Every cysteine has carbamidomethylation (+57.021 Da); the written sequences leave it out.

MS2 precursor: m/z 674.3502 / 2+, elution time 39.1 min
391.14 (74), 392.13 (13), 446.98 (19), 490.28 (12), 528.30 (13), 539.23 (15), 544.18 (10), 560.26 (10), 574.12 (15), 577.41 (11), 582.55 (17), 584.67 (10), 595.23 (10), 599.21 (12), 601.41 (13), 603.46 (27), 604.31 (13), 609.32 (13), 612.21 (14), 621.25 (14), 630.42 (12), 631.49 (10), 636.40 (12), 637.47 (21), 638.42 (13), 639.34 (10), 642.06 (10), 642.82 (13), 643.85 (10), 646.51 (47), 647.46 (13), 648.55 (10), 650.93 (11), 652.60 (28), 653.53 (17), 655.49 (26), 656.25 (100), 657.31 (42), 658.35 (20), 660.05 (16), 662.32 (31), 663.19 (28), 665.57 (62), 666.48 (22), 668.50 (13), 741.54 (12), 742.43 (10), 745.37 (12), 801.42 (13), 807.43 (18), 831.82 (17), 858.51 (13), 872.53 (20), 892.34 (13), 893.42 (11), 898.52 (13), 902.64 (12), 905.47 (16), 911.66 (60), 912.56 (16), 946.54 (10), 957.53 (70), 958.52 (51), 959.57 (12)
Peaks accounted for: y4 391.14, y4 iso1 392.13, y5 490.28, y6 577.41, b5 603.46, b5 iso1 604.31, p-18^2 665.57, y8 745.37, b8 858.51, y9 892.34, b9 957.53, b9 iso1 958.52
Putative peptide: VDLKFPASVPM(ox)GA - 0.99
Chemical formula: C61H98N14O18S; Calculated monoisotopic mass: 1346.6904 Da; Precursor error: -3.4 ppm; Bond coverage: 5 of 12; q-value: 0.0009; Specificity: one end was not made by the enzyme; Order not fixed by the main ion series: V1-K4, P6-A7, P10-A13

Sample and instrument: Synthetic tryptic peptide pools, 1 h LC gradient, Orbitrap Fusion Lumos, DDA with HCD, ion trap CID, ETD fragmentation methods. Conditions of this sample: run type: standard; material: synthetic tryptic peptide pool. Precursors were fragmented using CID. Fragment m/z values are accurate only to about 0.5. Sample: chemically synthesised peptides.